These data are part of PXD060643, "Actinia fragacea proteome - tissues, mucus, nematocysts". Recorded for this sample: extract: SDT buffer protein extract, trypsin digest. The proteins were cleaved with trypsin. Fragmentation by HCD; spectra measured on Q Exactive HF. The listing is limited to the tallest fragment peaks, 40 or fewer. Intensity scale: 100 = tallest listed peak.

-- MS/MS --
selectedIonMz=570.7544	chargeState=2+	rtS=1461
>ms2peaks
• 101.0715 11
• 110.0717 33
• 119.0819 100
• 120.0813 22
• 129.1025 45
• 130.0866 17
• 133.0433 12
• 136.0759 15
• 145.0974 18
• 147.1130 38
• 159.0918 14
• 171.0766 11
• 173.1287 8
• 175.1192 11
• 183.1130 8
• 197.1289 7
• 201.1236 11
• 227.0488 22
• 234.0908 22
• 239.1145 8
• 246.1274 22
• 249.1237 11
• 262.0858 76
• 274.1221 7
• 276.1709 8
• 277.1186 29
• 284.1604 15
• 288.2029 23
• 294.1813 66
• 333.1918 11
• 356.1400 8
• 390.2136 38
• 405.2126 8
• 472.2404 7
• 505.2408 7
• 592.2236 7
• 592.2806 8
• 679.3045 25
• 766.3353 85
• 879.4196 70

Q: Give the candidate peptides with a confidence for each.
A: TC[+57.0215]LSSSDGWK (99%)

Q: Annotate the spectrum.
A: 129.1025 -> y1-H2O, 130.0866 -> y1-NH3, 133.0433 -> immonium C(cam), 147.1130 -> y1, 159.0918 -> immonium W, 173.1287 -> int. LS-CO, 183.1130 -> int. LS-H2O, 201.1236 -> int. LS, 234.0908 -> a2, 246.1274 -> int. C[+57.0215]L-CO, 262.0858 -> b2, 274.1221 -> int. C[+57.0215]L, 333.1918 -> y2, 390.2136 -> y3, 505.2408 -> y4, 679.3045 -> y6, 766.3353 -> y7, 879.4196 -> y8

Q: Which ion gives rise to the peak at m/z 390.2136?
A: That's y3 at m/z 390.2136, in other words the last 3 residues (GWK), charge 1+.

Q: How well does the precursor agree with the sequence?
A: Theoretical m/z 570.7531; mass error +2.2 ppm.

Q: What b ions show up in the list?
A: b2.